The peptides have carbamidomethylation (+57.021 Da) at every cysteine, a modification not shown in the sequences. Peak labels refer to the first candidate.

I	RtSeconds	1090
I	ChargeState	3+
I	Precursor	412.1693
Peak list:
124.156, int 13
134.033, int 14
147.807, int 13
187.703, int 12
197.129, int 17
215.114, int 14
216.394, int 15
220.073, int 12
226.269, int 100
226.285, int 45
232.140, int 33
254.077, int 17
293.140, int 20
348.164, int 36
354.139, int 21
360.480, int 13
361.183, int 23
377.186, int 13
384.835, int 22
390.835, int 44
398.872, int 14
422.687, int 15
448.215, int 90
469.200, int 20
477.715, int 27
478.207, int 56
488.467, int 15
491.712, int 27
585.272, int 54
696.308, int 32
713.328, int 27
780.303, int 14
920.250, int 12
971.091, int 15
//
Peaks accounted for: 215.11: y2-NH3+ | 232.14: y2+ | 293.14: y5++ | 348.16: y6-H2O++ | 354.14: int HSE | 361.18: y3+ | 390.84: precursor-CH4SO+++ | 422.69: y7++ | 448.22: y4+ | 477.72: y8-H2O++ | 478.21: y8-NH3++ | 585.27: y5+ | 696.31: y6-NH3+ | 713.33: y6+
Leading candidate: M[+15.9949]DQMQHSEGR
ID confidence: 0.90
Runners-up: MDQM[+15.9949]QHSEGR - 0.10
The site of the modification is ambiguous.
Mass error: -0.5 ppm; Backbone bonds with an ion: 6 of 9

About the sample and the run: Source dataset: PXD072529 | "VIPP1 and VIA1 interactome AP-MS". Species in the dataset: Synechocystis sp. PCC 6803 and Chlamydomonas reinhardtii. Cleaved with trypsin. Fragmentation mode: HCD.